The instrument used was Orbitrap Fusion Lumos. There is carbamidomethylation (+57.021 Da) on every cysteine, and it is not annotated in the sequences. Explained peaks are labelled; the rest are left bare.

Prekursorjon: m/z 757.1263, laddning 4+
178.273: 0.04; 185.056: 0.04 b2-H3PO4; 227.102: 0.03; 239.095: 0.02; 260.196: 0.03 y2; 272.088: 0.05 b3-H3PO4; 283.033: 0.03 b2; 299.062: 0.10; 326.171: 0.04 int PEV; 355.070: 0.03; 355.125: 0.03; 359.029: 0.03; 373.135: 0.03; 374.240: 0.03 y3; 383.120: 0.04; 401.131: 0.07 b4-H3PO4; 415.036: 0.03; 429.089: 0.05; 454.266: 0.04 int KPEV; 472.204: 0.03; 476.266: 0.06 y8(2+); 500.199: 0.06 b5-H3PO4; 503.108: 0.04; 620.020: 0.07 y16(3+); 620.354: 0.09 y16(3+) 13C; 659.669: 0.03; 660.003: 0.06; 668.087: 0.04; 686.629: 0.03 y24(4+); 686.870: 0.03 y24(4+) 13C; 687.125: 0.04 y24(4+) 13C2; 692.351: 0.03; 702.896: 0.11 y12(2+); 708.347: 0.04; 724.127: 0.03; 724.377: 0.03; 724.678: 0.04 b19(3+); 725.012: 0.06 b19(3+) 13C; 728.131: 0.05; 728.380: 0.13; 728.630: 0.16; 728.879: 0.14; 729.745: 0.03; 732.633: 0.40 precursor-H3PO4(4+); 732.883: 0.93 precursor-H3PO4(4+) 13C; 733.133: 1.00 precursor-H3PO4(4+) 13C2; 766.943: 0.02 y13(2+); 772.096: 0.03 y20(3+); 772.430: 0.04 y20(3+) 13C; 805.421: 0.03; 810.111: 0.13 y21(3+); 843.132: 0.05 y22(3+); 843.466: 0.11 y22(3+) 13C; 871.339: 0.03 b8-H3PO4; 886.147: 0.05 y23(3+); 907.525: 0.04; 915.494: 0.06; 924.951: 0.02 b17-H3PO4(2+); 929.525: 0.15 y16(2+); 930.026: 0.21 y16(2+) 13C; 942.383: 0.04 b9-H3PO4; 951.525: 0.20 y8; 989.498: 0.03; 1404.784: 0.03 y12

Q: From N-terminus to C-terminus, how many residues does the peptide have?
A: 26 residues in total.

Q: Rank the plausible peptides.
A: {"S(+79.97)DSEVNQEAKPEVKPEVKPETHINLK": 0.90, "SDS(+79.97)EVNQEAKPEVKPEVKPETHINLK": 0.10}
Same sequence; the site is what is uncertain.